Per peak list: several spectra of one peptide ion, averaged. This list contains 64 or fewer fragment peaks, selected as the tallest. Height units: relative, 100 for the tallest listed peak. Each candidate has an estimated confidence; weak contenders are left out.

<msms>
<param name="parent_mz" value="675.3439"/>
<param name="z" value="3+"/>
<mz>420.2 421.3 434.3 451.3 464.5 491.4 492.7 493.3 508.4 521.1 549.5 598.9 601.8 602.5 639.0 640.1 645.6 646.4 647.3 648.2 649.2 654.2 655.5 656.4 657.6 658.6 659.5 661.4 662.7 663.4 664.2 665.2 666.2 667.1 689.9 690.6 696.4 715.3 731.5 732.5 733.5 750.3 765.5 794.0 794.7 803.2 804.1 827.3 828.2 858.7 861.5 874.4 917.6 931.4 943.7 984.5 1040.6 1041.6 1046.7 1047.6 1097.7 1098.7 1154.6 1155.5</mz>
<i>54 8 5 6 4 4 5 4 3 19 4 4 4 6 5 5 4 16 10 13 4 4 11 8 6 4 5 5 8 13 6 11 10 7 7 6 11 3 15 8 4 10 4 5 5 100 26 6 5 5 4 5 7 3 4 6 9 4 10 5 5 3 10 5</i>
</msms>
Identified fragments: 731.5 [y6] | 943.7 [y8 +PD] | 1040.6 [y9 +P] | 521.1 [y9^2+] | 1097.7 [y10 +G] | 549.5 [y10^2+] | 1154.6 [y11 +G] | 689.9 [y13^2+ +SH] | 803.2 [y15^2+ +PE] | 420.2 [b1 +[iTRAQ8plex]-D] | 984.5 [b7] | 646.4 [b3 or y12^2+] | 421.3 [b1 M+1] | 1041.6 [y9 M+1] | 1098.7 [y10 M+1] | 1155.5 [y11 M+1]
Matches:
1) [iTRAQ8plex]-DPESHGGPPDGILLC[Carbamidomethyl]R (99%)
Molecular formula: C79[13C]7H138N25[15N]O28S; Monoisotopic mass: 2023.0100 Da; Matched intensity: 46%; Species: Arabidopsis thaliana; Residues whose order the peaks leave open: P2-E3, S4-H5, P9-D10, G11-R16

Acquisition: In terms of species, the sample is from Arabidopsis thaliana. Fragmentation technique: CID. Low-resolution MS/MS; allow 0.5 m/z on fragment masses.